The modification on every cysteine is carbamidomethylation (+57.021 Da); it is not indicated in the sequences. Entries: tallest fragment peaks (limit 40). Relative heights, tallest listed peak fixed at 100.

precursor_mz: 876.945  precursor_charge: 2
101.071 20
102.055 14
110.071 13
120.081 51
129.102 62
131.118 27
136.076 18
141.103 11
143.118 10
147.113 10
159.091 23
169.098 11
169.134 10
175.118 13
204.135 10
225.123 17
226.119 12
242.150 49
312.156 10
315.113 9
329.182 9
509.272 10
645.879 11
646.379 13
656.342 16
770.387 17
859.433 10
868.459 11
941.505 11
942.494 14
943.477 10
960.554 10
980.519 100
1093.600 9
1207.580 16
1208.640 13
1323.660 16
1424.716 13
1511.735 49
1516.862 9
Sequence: LQSTDDLPLNFGFTGK
Posterior probability: 99%
Explained intensity: 63% | Backbone bonds with an ion: 11 of 15 | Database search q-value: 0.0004 | Observed mass: 1751.875 Da | Specificity: one end was not made by the enzyme | Residues whose order the peaks leave open: L1-Q2, P8-L9, G12-T14
Fragment annotation: 101.071 immonium Q | 120.081 immonium F | 129.102 y1-H2O | 147.113 y1 | 204.135 y2 | 225.123 b2-NH3 | 242.150 b2 | 312.156 b3-NH3 | 329.182 b3 | 509.272 y5 | 656.342 y6 | 770.387 y7 | 980.519 y9 | 1093.600 y10 | 1208.640 y11 | 1323.660 y12 | 1424.716 y13 | 1511.735 y14

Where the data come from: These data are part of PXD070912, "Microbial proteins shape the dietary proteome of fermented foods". Sample details: material: tempeh; extract: SDS lysate, S-Trap tryptic peptides. Enzymatic digestion was performed using trypsin. The fragmentation method was HCD, and the measurements were made on Orbitrap Exploris 480.